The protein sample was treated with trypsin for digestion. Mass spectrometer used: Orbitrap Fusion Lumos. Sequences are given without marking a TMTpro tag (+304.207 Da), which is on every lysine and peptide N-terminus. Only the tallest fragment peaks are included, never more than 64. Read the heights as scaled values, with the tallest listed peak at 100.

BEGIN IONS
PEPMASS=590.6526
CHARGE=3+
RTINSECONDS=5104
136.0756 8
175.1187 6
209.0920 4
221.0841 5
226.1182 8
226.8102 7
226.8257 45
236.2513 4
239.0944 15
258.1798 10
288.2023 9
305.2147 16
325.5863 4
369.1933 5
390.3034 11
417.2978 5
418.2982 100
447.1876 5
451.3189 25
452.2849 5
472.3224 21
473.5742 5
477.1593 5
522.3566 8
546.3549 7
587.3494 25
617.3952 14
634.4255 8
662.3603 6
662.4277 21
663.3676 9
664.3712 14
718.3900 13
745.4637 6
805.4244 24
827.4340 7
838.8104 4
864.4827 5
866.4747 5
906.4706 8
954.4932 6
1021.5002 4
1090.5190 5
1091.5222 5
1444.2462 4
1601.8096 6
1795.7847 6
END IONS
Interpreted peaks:
175.1187	y1
288.2023	y2
305.2147	cleaved tag
390.3034	a1
418.2982	b1
447.1876	PFSD internal
472.3224	y4
587.3494	y5
634.4255	a3
662.4277	b3
718.3900	y6
805.4244	y7
864.4827	b5
906.4706	y8
1021.5002	y9
1090.5190	y10-18
1091.5222	y10-18 isotope
Putative peptide: LPFSDTSMDAIIR
Match confidence: confident
Modifications: only the fixed ones
Elemental formula: C72[13C]7H129N17[15N]2O24S
Monoisotopic mass: 1768.9354 Da
Share of listed intensity explained: 53%
Cleavages seen: 10 of 12
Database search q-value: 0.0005
Precursor neutral mass: 1768.936 Da
Order not fixed by the main ion series: P2-F3, A10-I11